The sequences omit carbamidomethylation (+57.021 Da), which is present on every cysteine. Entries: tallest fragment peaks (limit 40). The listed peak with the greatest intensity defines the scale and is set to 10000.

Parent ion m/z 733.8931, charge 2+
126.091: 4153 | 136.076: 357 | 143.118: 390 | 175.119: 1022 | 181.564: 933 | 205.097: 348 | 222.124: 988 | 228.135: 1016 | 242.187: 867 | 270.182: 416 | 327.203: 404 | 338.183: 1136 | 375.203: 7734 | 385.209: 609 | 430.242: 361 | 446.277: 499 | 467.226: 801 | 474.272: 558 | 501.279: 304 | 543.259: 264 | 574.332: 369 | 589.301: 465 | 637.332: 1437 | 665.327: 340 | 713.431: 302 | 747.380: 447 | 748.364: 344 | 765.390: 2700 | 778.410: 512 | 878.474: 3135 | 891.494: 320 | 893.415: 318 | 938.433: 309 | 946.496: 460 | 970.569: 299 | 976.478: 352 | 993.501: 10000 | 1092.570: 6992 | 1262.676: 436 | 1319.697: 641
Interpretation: FGK[+42.0106]VDIQK[+42.0106]EYR
Confidence: good
Modified residues: acetylation on K3 and acetylation on K8 | Formula: C67H103N17O20 | Calculated monoisotopic mass: 1465.7565 Da | Share of listed intensity explained: 89% | Observed mass: 1465.772 Da | Order not fixed by the main ion series: none
Peak identities:
126.09 K(ac)-NH3 immonium
136.08 Y immonium
143.12 K(ac) immonium
175.12 y1
205.10 b2
228.14 internal-GK[+42.0106]
242.19 internal-K[+42.0106]V-CO
270.18 internal-K[+42.0106]V
327.20 internal-GK[+42.0106]V
338.18 y2
375.20 b3
385.21 internal-K[+42.0106]VD
446.28 a4
467.23 y3
474.27 b4
589.30 b5
637.33 y4
747.38 y5-H2O
748.36 y5-NH3
765.39 y5
878.47 y6
976.48 y7-NH3
993.50 y7
1092.57 y8
1262.68 y9
1319.70 y10

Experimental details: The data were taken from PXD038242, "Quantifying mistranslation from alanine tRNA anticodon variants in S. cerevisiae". Species sampled: Saccharomyces cerevisiae. Digestion protease: trypsin. Spectra were acquired by HCD fragmentation; the instrument was Orbitrap Eclipse.